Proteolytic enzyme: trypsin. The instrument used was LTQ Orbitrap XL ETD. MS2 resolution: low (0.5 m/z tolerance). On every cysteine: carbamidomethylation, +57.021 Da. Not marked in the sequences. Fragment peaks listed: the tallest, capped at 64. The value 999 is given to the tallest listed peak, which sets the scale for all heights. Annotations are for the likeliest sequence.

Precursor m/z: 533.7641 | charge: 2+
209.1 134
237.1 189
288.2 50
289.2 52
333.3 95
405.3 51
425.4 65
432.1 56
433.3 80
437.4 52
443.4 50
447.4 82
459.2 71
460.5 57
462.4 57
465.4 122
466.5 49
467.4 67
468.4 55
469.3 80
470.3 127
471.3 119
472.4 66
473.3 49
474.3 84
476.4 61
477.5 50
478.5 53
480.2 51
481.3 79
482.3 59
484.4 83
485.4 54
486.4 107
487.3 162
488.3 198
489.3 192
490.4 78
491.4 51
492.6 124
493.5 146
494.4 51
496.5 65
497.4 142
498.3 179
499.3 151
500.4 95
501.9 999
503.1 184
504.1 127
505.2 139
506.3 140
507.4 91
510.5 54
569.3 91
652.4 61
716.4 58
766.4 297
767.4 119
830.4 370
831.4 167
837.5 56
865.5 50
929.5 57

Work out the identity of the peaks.
288.2  y2 +IR
425.4  y3 +H
569.3  y5 +SG
716.4  y6 +M[Oxidation]
830.4  y7 +N
929.5  y8 +V
237.1  b2 +HV
498.3  b4 +NM[Oxidation]
333.3  b3-H2O
480.2  b4-H2O
481.3  b4-NH3
209.1  a2
465.4  y8^2 or y4-NH3
831.4  y7 13C

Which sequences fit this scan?
1) HVNM[Oxidation]SGHIR (very strong, 99%)

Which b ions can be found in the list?
b2 and b4.